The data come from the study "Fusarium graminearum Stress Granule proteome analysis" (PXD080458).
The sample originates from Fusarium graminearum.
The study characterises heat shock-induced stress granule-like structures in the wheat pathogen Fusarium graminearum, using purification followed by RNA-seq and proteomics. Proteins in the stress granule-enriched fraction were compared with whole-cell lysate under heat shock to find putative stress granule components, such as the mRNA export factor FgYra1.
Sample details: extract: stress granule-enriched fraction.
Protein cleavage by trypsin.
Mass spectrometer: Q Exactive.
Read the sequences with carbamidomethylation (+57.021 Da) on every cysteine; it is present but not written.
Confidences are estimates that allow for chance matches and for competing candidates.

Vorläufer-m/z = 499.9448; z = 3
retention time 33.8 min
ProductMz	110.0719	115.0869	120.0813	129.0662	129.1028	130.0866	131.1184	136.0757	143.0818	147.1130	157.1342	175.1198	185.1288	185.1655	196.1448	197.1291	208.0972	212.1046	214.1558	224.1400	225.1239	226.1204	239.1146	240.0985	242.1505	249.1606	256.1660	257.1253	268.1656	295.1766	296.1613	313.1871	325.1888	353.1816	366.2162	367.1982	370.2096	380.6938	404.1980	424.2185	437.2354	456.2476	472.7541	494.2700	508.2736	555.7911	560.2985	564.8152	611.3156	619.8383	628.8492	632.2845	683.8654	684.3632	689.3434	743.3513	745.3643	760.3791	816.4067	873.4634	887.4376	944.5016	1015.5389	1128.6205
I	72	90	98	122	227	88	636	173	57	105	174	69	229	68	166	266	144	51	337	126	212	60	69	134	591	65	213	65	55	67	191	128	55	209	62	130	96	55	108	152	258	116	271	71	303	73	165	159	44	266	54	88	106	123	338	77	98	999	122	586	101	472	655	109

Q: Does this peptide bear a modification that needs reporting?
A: Modifications to report: none.

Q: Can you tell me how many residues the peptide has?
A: Number of residues: 13.

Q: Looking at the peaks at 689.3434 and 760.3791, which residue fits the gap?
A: Taking the difference yields 71.0357, in agreement with alanine (A), residue mass 71.0371.

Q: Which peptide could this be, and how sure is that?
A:
- LQQLAALAERPCK (confident, 99%)

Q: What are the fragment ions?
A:
* 115.0869 = internal AA-CO
* 129.1028 = y1-H2O
* 130.0866 = y1-NH3
* 143.0818 = internal AA
* 147.1130 = y1
* 157.1342 = internal LA-CO
* 185.1288 = internal LA
* 214.1558 = a2
* 224.1400 = b2-H2O
* 225.1239 = b2-NH3
* 242.1505 = b2
* 256.1660 = internal LAA
* 257.1253 = internal QQ
* 313.1871 = internal QLA
* 353.1816 = b3-NH3
* 370.2096 = b3
* 380.6938 = y6²⁺
* 404.1980 = y3
* 437.2354 = y7²⁺
* 472.7541 = y8²⁺
* 494.2700 = prec-NH3³⁺
* 508.2736 = y9²⁺
* 560.2985 = y4
* 564.8152 = y10²⁺
* 619.8383 = y11-H2O²⁺
* 628.8492 = y11²⁺
* 683.8654 = y12-H2O²⁺
* 684.3632 = y12-NH3²⁺
* 689.3434 = y5
* 743.3513 = y6-NH3
* 760.3791 = y6
* 873.4634 = y7
* 944.5016 = y8
* 1015.5389 = y9
* 1128.6205 = y10

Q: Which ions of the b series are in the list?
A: b2 and b3.

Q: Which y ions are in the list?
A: y1, y3, y4, y5, y6, y7, y8, y9, y10 and y11.

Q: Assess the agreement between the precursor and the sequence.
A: Calculated m/z: 499.9451; error: -0.5 ppm.

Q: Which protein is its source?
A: 4-hydroxy-2-oxoglutarate aldolase, mitochondrial (FUG_LOCUS397535, A0A2H3HD10, Gibberella zeae), residues 260 to 272.